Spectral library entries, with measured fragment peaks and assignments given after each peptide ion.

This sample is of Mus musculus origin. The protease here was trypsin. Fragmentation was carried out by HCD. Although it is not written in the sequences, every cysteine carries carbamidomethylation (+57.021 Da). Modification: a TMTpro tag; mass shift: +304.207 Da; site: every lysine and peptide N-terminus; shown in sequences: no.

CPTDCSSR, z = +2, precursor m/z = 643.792
(124.939, 2)
(125.050, 5)
(125.161, 3)
(125.272, 1)
(125.496, 2)
(125.607, 2)
(125.719, 3)
(125.830, 1)
(157.108, 1) y1-H2O
(158.092, 6) y1-NH3
(160.950, 2)
(171.113, 1)
(175.119, 17) y1
(230.170, 7)
(232.176, 1)
(233.180, 2)
(245.124, 5) y2-NH3
(248.070, 2) int CS
(262.151, 3) y2
(272.088, 1)
(296.124, 2) int PTD-H2O
(305.214, 4) cleaved tag
(314.134, 3) int PTD
(323.171, 1)
(332.156, 3) y3-NH3
(332.176, 1)
(349.183, 4) y3
(374.236, 4)
(383.155, 1)
(389.692, 1)
(418.204, 2)
(437.251, 8) a1
(458.711, 2)
(465.246, 40) b1
(467.716, 1)
(474.165, 2) int PTDC
(491.204, 2) y4-H2O
(492.187, 5) y4-NH3
(509.213, 80) y4
(598.290, 7)
(607.213, 2) y5-NH3
(621.781, 7)
(624.242, 3) y5
(628.789, 3)
(634.788, 14) prec-H2O++
(635.281, 4) prec-NH3++
(663.345, 6) b3
(665.254, 1)
(666.238, 1)
(706.388, 1)
(725.286, 2) y6
(760.360, 1) b4-H2O
(762.307, 3)
(778.373, 54) b4
(804.330, 2) y7-H2O
(805.313, 8) y7-NH3
(822.340, 49) y7
(847.393, 2)
(910.410, 1) a5
(938.404, 6) b5
(982.371, 7)
(1007.425, 2) b6-H2O
(1025.436, 6) b6
(1034.431, 2)
(1038.445, 1)
(1053.406, 2)
(1054.405, 8)
(1057.415, 11)
(1082.421, 1)
(1084.467, 2)
(1094.451, 2) b7-H2O
(1095.427, 1)
(1106.435, 1)
(1107.423, 5)
(1108.417, 11)
(1111.424, 3)
(1112.456, 6)
(1113.437, 6)
(1114.437, 7)
(1124.445, 39)
(1125.442, 100)
(1125.553, 1)
(1129.453, 47)
(1130.457, 59)
(1131.460, 77)
(1152.444, 2)
(1153.437, 7)
(1156.443, 2)
(1157.448, 4)
(1158.450, 5)
(1160.458, 5)
Probability: 0.99

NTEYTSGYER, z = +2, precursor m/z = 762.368
(136.076, 14) immonium Y
(151.401, 3)
(151.512, 4)
(151.623, 2)
(151.846, 1)
(151.958, 1)
(152.069, 1)
(152.180, 1)
(158.092, 3) y1-NH3
(175.119, 23) y1
(193.097, 2)
(230.170, 4)
(232.177, 1)
(233.180, 2)
(265.118, 1)
(269.124, 3)
(287.135, 3) y2-NH3
(293.113, 2)
(304.161, 2) y2
(305.214, 1) cleaved tag
(391.262, 1) a1
(419.257, 7) b1
(450.197, 2) y3-NH3
(457.233, 2)
(489.209, 1)
(507.219, 1) y4-NH3
(520.255, 2)
(520.305, 4) b2
(524.246, 4) y4
(594.249, 2) y5-NH3
(611.277, 4) y5
(621.352, 2) a3
(649.347, 12) b3
(691.413, 2)
(712.326, 4) y6
(731.352, 1)
(740.355, 6)
(744.851, 1)
(753.363, 11) prec-H2O++
(753.855, 11) prec-NH3++
(784.416, 2) a4
(812.411, 8) b4
(858.362, 1) y7-NH3
(875.389, 16) y7
(895.447, 1) b5-H2O
(913.459, 7) b5
(982.476, 1) b6-H2O
(1000.489, 5) b6
(1004.431, 5) y8
(1039.501, 2) b7-H2O
(1057.510, 8) b7
(1087.465, 1) y9-H2O
(1105.478, 11) y9
(1192.580, 2) a8
(1202.490, 3)
(1219.520, 6)
(1220.578, 6) b8
(1273.534, 1)
(1274.539, 1)
(1276.547, 1)
(1290.555, 1)
(1291.557, 6)
(1294.567, 7)
(1302.554, 1)
(1318.572, 2)
(1319.571, 4)
(1321.600, 2)
(1322.579, 1)
(1324.586, 1)
(1328.556, 1)
(1344.577, 3)
(1345.573, 10)
(1348.581, 4)
(1349.613, 10) b9
(1350.588, 4)
(1361.598, 10)
(1362.594, 61)
(1363.594, 100)
(1366.604, 31)
(1368.612, 32)
(1390.590, 2)
(1391.592, 4)
(1392.593, 8)
(1394.596, 3)
(1396.605, 2)
Probability: 0.99

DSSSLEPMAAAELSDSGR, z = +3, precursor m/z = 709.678
(120.081, 2)
(136.076, 4)
(142.097, 5)
(143.081, 3) int AA
(153.102, 14)
(158.092, 3) y1-NH3
(166.086, 4)
(173.128, 2) int SL-CO
(175.119, 7) y1
(183.113, 3) int SL-H2O
(187.108, 2)
(201.087, 2) int AE
(201.105, 21) int PM-CO
(201.123, 2) int SL
(211.108, 2)
(226.118, 46)
(227.103, 2) int EP
(229.100, 19) int PM
(232.140, 3) y2
(243.134, 5) int LE
(254.113, 8)
(279.162, 2)
(281.178, 2)
(293.150, 2)
(300.137, 21) int PMA
(319.172, 23) y3
(321.209, 28)
(323.161, 2)
(329.193, 2)
(331.193, 2)
(332.167, 2)
(333.210, 2)
(340.132, 5)
(343.179, 2)
(371.174, 9) int PMAA
(383.156, 11)
(388.709, 3)
(411.169, 2)
(420.241, 6) b1
(430.241, 6)
(434.199, 7) y4
(442.211, 3) int PMAAA
(451.320, 8)
(462.235, 4)
(468.245, 5)
(496.240, 7)
(501.757, 2)
(507.274, 3) b2
(510.762, 13)
(521.231, 16) y5
(552.368, 7)
(571.254, 4) int PMAAAE
(576.289, 4) b3-H2O
(594.305, 7) b3
(602.785, 11) y12++
(611.801, 7)
(634.315, 21) y6
(645.322, 2)
(647.319, 5)
(653.344, 3) a4
(659.353, 2)
(662.324, 2)
(663.327, 23) b4-H2O
(663.401, 2)
(679.348, 4)
(680.334, 2)
(681.337, 35) b4
(681.408, 5)
(688.288, 2)
(691.428, 3)
(745.345, 4) y7-H2O
(763.357, 26) y7
(766.427, 7) a5
(772.440, 2)
(776.411, 8) b5-H2O
(792.443, 4)
(794.422, 27) b5
(809.469, 9)
(834.394, 37) y8
(849.388, 4)
(887.432, 2)
(895.469, 8) a6
(901.481, 2)
(905.432, 37) y9
(922.461, 5)
(922.552, 3)
(923.464, 100) b6
(958.457, 3) y10-H2O
(976.468, 38) y10
(1064.542, 2)
(1065.548, 6)
(1107.509, 14) y11
(1151.555, 3) b8
(1162.616, 3)
(1163.613, 17)
(1164.615, 44)
(1186.555, 2) y12-H2O
(1204.562, 49) y12
(1222.590, 2) b9
(1333.605, 2) y13
Probability: 0.99

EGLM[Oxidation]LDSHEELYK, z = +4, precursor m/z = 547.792
(136.076, 90) immonium Y
(169.133, 1)
(225.098, 5) int SH
(230.170, 2)
(232.177, 2)
(233.132, 3) int LM[Oxidation]-CO
(233.180, 3)
(249.160, 2)
(261.127, 2) int LM[Oxidation]
(267.109, 2) int HE
(302.685, 2)
(305.215, 6) cleaved tag
(307.695, 11) y2++
(340.125, 3) int DSH
(354.141, 3) int SHE
(371.207, 2)
(376.203, 7)
(388.288, 4)
(396.151, 2) int HEE
(397.670, 3)
(423.553, 2)
(425.214, 2)
(429.669, 3)
(434.257, 10) b1
(450.317, 6)
(451.320, 100) y1
(453.209, 3) int LDSH
(457.235, 1)
(458.259, 2)
(466.568, 11)
(469.168, 3) int DSHE
(483.184, 4) int SHEE
(490.276, 4)
(491.279, 58) b2
(504.262, 3)
(507.603, 2)
(531.792, 2) prec-CH4SO++++
(556.307, 3)
(561.300, 2)
(561.810, 6) y6++
(570.305, 4)
(576.368, 12) a3
(579.302, 2)
(582.253, 5)
(586.352, 4) b3-H2O
(588.307, 4)
(593.299, 3) b8-H2O++
(596.268, 3)
(596.321, 2) y7-H2O++
(598.210, 6)
(602.304, 6) b8++
(603.359, 4)
(604.363, 72) b3
(605.325, 8) y7++
(613.381, 4)
(614.383, 64) y2
(620.828, 2)
(634.826, 7)
(652.827, 3)
(662.839, 15) y8++
(665.289, 2)
(666.825, 18) b9++
(683.300, 2)
(685.349, 2)
(687.400, 2) b4-CH4SO
(690.342, 2)
(693.286, 2)
(699.347, 20)
(710.376, 5) y9-H2O++
(711.294, 12)
(717.349, 8)
(719.381, 30) y9++
(722.341, 6) b10-H2O++
(727.467, 16) y3
(729.287, 2)
(730.845, 4)
(731.346, 86) b10++
(746.882, 2)
(751.398, 14) b4
(755.889, 7)
(760.900, 6) y10-CH4SO++
(773.891, 7)
(778.883, 3) b11-H2O++
(783.893, 2) y10-H2O++
(787.888, 31) b11++
(792.899, 19) y10++
(794.332, 2)
(824.378, 6)
(838.498, 2) y4-H2O
(856.510, 14) y4
(858.330, 6)
(907.415, 2)
(915.510, 2) b6-CH4SO
(971.414, 3)
(979.510, 6) b6
(985.553, 10) y5
(987.442, 3)
(1002.545, 2) b7-CH4SO
(1066.541, 3) b7
(1277.621, 2)
Probability: 0.99

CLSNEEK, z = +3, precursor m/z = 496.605
(139.050, 3)
(156.077, 2)
(157.061, 2)
(167.045, 2)
(181.061, 1)
(183.113, 1) int LS-H2O
(184.072, 4) int SN-H2O
(185.056, 4)
(194.647, 2)
(195.076, 2)
(199.071, 3)
(201.123, 1) int LS
(202.082, 6) int SN
(213.087, 3)
(216.098, 4) int NE-CO
(217.082, 1)
(219.129, 3)
(226.082, 9) int NE-H2O
(226.164, 3) y1++
(227.066, 1)
(230.170, 4)
(231.098, 1) int EE-CO
(233.126, 3)
(233.179, 2)
(241.082, 6) int EE-H2O
(244.093, 8) int NE
(259.092, 2) int EE
(268.093, 2)
(281.680, 7) y2-H2O++
(286.103, 3)
(289.669, 1)
(296.088, 5)
(305.214, 10) cleaved tag
(310.104, 2)
(310.182, 1)
(313.114, 1) int SNE-H2O
(314.098, 6)
(322.241, 5)
(324.179, 5)
(331.125, 2) int SNE
(333.185, 10)
(337.196, 3)
(346.201, 2) y3-H2O++
(356.109, 1)
(358.690, 2)
(373.136, 1) int NEE
(374.236, 6)
(379.125, 2)
(381.201, 2)
(381.692, 2)
(386.197, 1)
(388.288, 8)
(394.218, 3)
(397.135, 4)
(415.146, 2)
(418.299, 2)
(425.130, 2)
(437.210, 2)
(437.250, 6) a1
(445.722, 2)
(446.213, 1)
(450.318, 5)
(451.320, 100) y1
(454.728, 12)
(464.243, 4)
(465.245, 82) b1
(487.321, 5)
(505.331, 1)
(550.335, 11) a2
(562.353, 14) y2-H2O
(577.327, 2)
(578.330, 54) b2
(580.363, 52) y2
(590.348, 2)
(595.377, 2)
(634.374, 2)
(637.367, 4) a3
(647.351, 18) b3-H2O
(664.357, 1)
(665.362, 35) b3
(673.385, 5)
(682.389, 2)
(691.395, 9) y3-H2O
(709.406, 18) y3
(719.390, 3)
(751.411, 4) a4
(761.394, 4) b4-H2O
(762.380, 1) b4-NH3
(779.405, 27) b4
(788.412, 3)
(805.438, 1) y4-H2O
(806.422, 5) y4-NH3
(823.449, 9) y4
(857.433, 2)
(875.444, 3)
(880.453, 2) a5
(891.421, 3) b5-NH3
(893.454, 3) y5-NH3
(908.447, 8) b5
(910.484, 1) y5
Probability: 0.99